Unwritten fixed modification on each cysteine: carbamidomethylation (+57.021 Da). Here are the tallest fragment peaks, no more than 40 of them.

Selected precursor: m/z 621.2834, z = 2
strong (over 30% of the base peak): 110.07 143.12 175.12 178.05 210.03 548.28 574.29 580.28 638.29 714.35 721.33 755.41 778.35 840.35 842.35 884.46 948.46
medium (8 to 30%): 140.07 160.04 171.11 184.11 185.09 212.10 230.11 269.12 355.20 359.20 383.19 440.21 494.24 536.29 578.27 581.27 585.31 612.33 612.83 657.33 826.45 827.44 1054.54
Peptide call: QTGLGM[Oxidation]GSTM[Oxidation]AR, firm, 99%
Mods: oxidation on M6 and oxidation on M10
Elemental formula: C47H84N16O19S2
Protein: Solute carrier family 22 member 6 (Slc22a6, Q8VC69)
Location: 449-460
Measured neutral mass: 1240.552 Da
Peak annotations: 175.12 is y1 | 212.10 is b2-H2O | 230.11 is b2 | 269.12 is b3-H2O | 383.19 is b4-NH3 | 440.21 is b5-NH3 | 494.24 is y4 | 574.29 is y6-CH4SO | 581.27 is y5 | 638.29 is y6 | 721.33 is y7-CH4SO | 778.35 is y8-CH4SO | 842.35 is y8 | 948.46 is y10-CH4SO

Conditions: The study covers Acyrthosiphon pisum and Mus musculus. Carbonate membrane enrichment, NEM blocking of free cysteines, Lys-C/trypsin digestion, TMTpro labelling, SDC acid precipitation, DTT de-palmitoylation and iodoacetamide alkylation, high-pH RP fractionation into 20 fractions; nanoLC C18, Orbitrap Exploris 480, HCD. Proteins were subjected to digestion with trypsin. Fragmentation was carried out by HCD.